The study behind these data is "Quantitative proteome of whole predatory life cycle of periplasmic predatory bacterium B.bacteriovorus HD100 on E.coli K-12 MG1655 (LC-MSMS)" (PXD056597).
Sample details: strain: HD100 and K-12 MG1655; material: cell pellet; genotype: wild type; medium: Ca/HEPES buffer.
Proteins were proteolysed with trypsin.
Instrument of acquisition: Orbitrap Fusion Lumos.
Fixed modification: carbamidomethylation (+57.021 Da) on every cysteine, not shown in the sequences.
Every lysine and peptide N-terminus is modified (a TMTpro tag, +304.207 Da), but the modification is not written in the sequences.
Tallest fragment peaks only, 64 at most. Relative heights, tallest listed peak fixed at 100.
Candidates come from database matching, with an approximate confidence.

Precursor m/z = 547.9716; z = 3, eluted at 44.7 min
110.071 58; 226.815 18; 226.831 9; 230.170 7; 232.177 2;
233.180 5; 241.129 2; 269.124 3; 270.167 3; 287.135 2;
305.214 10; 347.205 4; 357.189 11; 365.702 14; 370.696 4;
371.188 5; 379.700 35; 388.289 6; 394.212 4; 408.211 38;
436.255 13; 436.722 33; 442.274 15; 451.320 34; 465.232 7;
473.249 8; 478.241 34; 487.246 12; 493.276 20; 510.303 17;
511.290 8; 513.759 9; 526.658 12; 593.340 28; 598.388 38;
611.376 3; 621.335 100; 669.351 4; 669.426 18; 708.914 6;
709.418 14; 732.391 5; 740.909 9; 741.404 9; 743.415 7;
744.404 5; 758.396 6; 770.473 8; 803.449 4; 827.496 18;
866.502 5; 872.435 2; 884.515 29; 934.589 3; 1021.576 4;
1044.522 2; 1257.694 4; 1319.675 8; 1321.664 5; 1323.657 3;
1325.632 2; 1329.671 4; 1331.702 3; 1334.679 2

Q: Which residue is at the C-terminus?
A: Lysine, i.e. K.

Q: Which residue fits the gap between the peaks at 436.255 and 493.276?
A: The spacing of 57.021 matches glycine (G), whose residue mass is 57.021.

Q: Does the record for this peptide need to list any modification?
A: No, none.

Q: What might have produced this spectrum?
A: MGQHGGTAFK
Estimated confidence: 0.99

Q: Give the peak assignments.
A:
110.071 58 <immonium H>; 226.815 18 <n/a>; 226.831 9 <n/a>; 230.170 7 <n/a>; 232.177 2 <n/a>;
233.180 5 <n/a>; 241.129 2 <n/a>; 269.124 3 <n/a>; 270.167 3 <n/a>; 287.135 2 <GGTA internal>;
305.214 10 <intact tag>; 347.205 4 <n/a>; 357.189 11 <n/a>; 365.702 14 <n/a>; 370.696 4 <b4-18^2>;
371.188 5 <b4-17^2>; 379.700 35 <b4^2>; 388.289 6 <n/a>; 394.212 4 <n/a>; 408.211 38 <b5^2>;
436.255 13 <b1>; 436.722 33 <b6^2>; 442.274 15 <n/a>; 451.320 34 <y1>; 465.232 7 <n/a>;
473.249 8 <n/a>; 478.241 34 <b7-18^2>; 487.246 12 <b7^2>; 493.276 20 <b2>; 510.303 17 <n/a>;
511.290 8 <y7^2>; 513.759 9 <b8-18^2>; 526.658 12 <n/a>; 593.340 28 <a3>; 598.388 38 <y2>;
611.376 3 <n/a>; 621.335 100 <b3>; 669.351 4 <n/a>; 669.426 18 <y3>; 708.914 6 <n/a>;
709.418 14 <n/a>; 732.391 5 <n/a>; 740.909 9 <n/a>; 741.404 9 <n/a>; 743.415 7 <n/a>;
744.404 5 <n/a>; 758.396 6 <b4>; 770.473 8 <y4>; 803.449 4 <n/a>; 827.496 18 <y5>;
866.502 5 <y6-18>; 872.435 2 <b6>; 884.515 29 <y6>; 934.589 3 <n/a>; 1021.576 4 <y7>;
1044.522 2 <b8>; 1257.694 4 <n/a>; 1319.675 8 <n/a>; 1321.664 5 <n/a>; 1323.657 3 <n/a>;
1325.632 2 <n/a>; 1329.671 4 <n/a>; 1331.702 3 <n/a>; 1334.679 2 <n/a>

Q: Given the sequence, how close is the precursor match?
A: Error in ppm: -1.5 (calculated m/z 547.9724).

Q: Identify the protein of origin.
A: Putative fibronectin type III domain protein (Bd2866, Q6MJB5), residues 847 to 856.

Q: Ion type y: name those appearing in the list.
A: y1, y2, y3, y4, y5, y6 and y7.

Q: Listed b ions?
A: b1, b2, b3, b4, b5, b6, b7 and b8.